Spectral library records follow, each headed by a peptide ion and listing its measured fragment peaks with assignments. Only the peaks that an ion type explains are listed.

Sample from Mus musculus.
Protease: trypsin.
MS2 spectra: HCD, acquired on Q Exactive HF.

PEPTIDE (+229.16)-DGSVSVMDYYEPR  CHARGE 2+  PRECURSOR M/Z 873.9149
136.076(542) [Imm-Y] 158.093(90) [y1-NH3] 175.119(452) [y1] 230.170(661) [tag ion] 247.075(79) [internal-MD] 255.145(142) [y2-NH3] 272.171(999) [y2] 345.197(349) [b1] 489.250(138) [b3] 560.323(82) [a4]
588.319(106) [b4] 675.351(112) [b5] 727.340(282) [y5] 774.420(112) [b6] 1020.486(255) [b8]
Probability correct: 99%

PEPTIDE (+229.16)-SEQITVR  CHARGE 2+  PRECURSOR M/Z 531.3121
158.092(232) [y1-NH3] 173.128(172) [internal-TV-CO] 175.119(927) [y1] 201.123(83) [internal-TV] 230.170(463) [tag ion] 257.161(120) [y2-NH3] 258.108(75) [internal-EQ] 274.187(98) [y2] 289.207(60) [a1] 317.202(108) [b1]
358.208(79) [y3-NH3] 375.235(70) [y3] 418.249(83) [a2] 446.244(373) [b2] 546.308(161) [a3] 574.303(999) [b3] 616.377(161) [y5] 659.393(136) [a4] 687.387(323) [b4] 770.425(170) [b5-H2O]
788.434(158) [b5]
Probability correct: 99%